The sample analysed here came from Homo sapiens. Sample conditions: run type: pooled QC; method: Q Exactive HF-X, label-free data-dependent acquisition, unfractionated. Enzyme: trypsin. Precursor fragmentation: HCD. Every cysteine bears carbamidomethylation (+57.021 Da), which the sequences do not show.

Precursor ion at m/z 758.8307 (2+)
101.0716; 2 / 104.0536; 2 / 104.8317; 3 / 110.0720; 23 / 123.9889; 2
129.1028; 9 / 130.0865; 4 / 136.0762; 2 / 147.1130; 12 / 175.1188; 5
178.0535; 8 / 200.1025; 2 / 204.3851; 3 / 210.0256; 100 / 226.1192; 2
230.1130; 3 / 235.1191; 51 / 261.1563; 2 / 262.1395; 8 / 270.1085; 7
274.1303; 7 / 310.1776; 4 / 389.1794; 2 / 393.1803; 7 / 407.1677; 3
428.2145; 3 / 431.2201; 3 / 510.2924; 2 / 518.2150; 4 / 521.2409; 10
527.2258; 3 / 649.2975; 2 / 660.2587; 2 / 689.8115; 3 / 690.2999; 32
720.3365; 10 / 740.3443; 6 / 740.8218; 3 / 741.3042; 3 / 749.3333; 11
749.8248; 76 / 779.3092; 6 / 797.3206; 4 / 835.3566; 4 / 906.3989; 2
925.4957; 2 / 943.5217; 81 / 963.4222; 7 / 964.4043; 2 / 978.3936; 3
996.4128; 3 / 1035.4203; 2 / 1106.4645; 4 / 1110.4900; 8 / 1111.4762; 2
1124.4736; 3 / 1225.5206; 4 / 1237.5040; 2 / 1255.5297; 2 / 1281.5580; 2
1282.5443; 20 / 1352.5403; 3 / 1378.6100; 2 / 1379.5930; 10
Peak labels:
147.1130  y1+ +K
262.1395  y2+ +N[+0.9840]
393.1803  y3+ +M
521.2409  y5+ +GA
649.2975  y6+ +Q
720.3365  y7+ +A
835.3566  y8+ +D
906.3989  y9+ +A
963.4222  y10+ +G
1110.4900  y11+ +F
1225.5206  y12+ +D
1282.5443  y13+ +G
1379.5930  y14+ +P
690.2999  y14++
235.1191  b2+ +HP
407.1677  b4+ +GD
797.3206  b8+
996.4128  b10+ +AQ
527.2258  b11++ +G
1124.4736  b12+ +A
1255.5297  b13+ +M
129.1028  y1-H2O+
130.0865  y1-NH3+
274.1303  b3-H2O+
779.3092  b8-H2O+
1035.4203  b11-H2O+
518.2150  b11-H2O++
1106.4645  b12-H2O+
1237.5040  b13-H2O+
1352.5403  b14-H2O+
749.8248  precursor-H2O++
200.1025  int. AQ
270.1085  int. PGD
101.0716  Imm-Q
104.0536  Imm-M
110.0720  Imm-H
Putative peptide: HPGDFGADAQGAMN[+0.9840]K
Estimated confidence: high
Modifications: deamidation on N14; Precursor mass error: +3.7 ppm; Explained intensity: 57%; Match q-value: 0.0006; Taxon: Homo sapiens; Residues whose order the peaks leave open: none